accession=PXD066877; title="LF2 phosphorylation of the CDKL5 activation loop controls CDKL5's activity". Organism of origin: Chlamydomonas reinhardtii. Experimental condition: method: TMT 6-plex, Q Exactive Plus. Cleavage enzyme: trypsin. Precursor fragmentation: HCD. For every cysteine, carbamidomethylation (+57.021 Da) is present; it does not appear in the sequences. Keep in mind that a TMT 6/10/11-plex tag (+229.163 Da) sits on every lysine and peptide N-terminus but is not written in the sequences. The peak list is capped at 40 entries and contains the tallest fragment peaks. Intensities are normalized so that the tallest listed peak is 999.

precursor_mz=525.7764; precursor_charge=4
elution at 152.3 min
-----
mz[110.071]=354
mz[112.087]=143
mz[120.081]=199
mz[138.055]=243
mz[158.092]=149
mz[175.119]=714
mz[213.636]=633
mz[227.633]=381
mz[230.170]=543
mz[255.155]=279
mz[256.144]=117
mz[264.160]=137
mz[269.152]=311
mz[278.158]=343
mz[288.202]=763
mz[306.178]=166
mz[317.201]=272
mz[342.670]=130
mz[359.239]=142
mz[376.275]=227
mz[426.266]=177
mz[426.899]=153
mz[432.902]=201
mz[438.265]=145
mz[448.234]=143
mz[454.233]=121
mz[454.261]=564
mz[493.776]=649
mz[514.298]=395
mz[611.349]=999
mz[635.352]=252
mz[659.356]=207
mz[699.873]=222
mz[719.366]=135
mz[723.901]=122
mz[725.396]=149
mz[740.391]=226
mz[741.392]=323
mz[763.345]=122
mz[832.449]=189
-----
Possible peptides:
1. SHTM(+15.99)EGKDEPPELR - 99%
Modified residues: oxidation on M4 | Share of listed intensity explained: 63% | Backbone bonds with an ion: 10 of 13 | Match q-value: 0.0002 | Protein: Kinesin-like protein FLA10 (FLA10, P46869) | Position in protein: 104-117 | Measured neutral mass: 2099.076 Da | Order not shown by the fragments: G6-D8, P11-E12
Identified fragments:
- y1, 175.119
- y2, 288.202
- y4, 514.298
- y5, 611.349
- y5²⁺, 306.178
- y6, 740.391
- y9²⁺, 635.352
- y10²⁺, 699.873
- b1, 317.201
- b2, 454.261
- b2²⁺, 227.633
- b3²⁺, 278.158
- b8³⁺, 454.233
- y1-NH3, 158.092
- b3-H2O²⁺, 269.152
- b4-H2O²⁺, 342.670
- a2, 426.266
- internal EGKD, 659.356
- immonium H, 110.071
- immonium R-NH3, 112.087
- tag ion, 230.170